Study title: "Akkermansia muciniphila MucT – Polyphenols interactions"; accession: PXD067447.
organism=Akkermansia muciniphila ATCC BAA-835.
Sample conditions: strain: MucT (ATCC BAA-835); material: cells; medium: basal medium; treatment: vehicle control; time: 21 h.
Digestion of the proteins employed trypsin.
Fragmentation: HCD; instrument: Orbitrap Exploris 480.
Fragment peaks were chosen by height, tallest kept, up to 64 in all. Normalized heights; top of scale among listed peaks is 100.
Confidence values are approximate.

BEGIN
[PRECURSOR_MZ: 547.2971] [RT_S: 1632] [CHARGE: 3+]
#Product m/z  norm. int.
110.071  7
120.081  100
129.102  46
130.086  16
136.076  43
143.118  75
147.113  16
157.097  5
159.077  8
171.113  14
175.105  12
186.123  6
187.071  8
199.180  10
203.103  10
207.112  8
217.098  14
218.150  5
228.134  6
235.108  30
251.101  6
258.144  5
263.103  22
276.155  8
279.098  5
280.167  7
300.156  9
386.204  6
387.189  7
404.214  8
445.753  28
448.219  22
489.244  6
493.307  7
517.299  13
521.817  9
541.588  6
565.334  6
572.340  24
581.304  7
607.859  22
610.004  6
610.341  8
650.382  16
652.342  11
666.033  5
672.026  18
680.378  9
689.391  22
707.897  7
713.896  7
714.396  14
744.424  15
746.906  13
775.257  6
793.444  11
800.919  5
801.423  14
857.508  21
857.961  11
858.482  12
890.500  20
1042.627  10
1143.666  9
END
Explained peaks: 147.113 -> y1 +K, 276.155 -> y2 +E, 404.214 -> y3 +Q, 517.299 -> y4 +I, 744.424 -> y6 +NI, 857.508 -> y7 +L, 493.307 -> y8 2+ +K, 1042.627 -> y9 +G, 521.817 -> y9 2+, 1143.666 -> y10 +T, 572.340 -> y10 2+, 607.859 -> y11 2+ +A, 689.391 -> y12 2+ +Y, 746.906 -> y13 2+ +D, 263.103 -> b2 +FD, 129.102 -> y1-H2O, 130.086 -> y1-NH3, 258.144 -> y2-H2O, 386.204 -> y3-H2O, 387.189 -> y3-NH3, 235.108 -> a2, 159.077 -> TG internal, 186.123 -> GK internal, 228.134 -> LN internal, 251.101 -> DY-CO internal, 279.098 -> DY internal, 120.081 -> imm. F, 136.076 -> imm. Y
Matches:
#1 FDYATGKLNIIQEK (prob. 0.99)
Modified residues: none
Formula: C75H118N18O23
Theoretical neutral mass: 1638.8617 Da
Precursor mass error: +4.7 ppm
Bond coverage: 12 of 13
Protein match: GGGtGRT protein (Amuc_1903, B2UNK1)
Species: Akkermansia muciniphila
Neutral mass: 1638.869 Da